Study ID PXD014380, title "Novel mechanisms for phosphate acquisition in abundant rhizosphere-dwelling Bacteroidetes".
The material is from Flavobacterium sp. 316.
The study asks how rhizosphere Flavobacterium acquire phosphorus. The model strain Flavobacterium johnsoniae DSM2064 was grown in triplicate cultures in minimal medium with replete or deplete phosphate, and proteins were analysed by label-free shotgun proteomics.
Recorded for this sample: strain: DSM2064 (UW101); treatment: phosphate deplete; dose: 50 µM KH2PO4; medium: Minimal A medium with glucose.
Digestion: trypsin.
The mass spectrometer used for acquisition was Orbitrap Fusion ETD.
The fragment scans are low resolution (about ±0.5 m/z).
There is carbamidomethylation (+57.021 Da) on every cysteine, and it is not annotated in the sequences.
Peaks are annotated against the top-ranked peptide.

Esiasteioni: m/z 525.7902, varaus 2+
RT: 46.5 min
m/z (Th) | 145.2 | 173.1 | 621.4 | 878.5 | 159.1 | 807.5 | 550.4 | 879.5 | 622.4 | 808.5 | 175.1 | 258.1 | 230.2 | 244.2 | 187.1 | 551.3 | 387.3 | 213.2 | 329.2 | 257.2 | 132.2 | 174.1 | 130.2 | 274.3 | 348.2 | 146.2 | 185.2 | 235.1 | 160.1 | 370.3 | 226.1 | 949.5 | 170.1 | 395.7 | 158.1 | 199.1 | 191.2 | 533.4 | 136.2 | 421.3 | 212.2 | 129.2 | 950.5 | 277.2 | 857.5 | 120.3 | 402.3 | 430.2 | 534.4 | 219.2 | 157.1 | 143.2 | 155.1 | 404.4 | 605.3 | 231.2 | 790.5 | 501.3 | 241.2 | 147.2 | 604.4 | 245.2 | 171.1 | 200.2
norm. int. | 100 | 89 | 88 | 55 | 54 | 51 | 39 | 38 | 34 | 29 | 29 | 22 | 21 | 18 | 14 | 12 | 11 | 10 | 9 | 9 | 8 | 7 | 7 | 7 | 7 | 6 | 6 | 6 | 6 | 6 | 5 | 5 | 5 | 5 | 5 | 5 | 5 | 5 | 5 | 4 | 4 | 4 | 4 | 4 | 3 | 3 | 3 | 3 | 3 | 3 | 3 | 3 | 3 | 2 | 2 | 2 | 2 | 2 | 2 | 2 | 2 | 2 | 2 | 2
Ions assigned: 175.1 = y1+ | 274.3 = y2+ | 387.3 = y3+ | 550.4 = y4+ | 621.4 = y5+ | 807.5 = y6+ | 878.5 = y7+ | 949.5 = y8+ | 173.1 = b2+ | 244.2 = b3+ | 430.2 = b4+ | 501.3 = b5+ | 157.1 = y1-H2O+ | 158.1 = y1-NH3+ | 257.2 = y2-NH3+ | 370.3 = y3-NH3+ | 533.4 = y4-NH3+ | 604.4 = y5-NH3+ | 790.5 = y6-NH3+ | 155.1 = b2-H2O+ | 226.1 = b3-H2O+ | 145.2 = a2+ | 402.3 = a4+ | 136.2 = imm. Y | 159.1 = imm. W | 551.3 = y4+ iso1 | 622.4 = y5+ iso1 | 808.5 = y6+ iso1 | 879.5 = y7+ iso1 | 950.5 = y8+ iso1
ID: TAAWAYLVR (prob. 0.99)
Calculated monoisotopic mass: 1049.5658 Da; Precursor error: +0.0 ppm; Matched intensity: 78%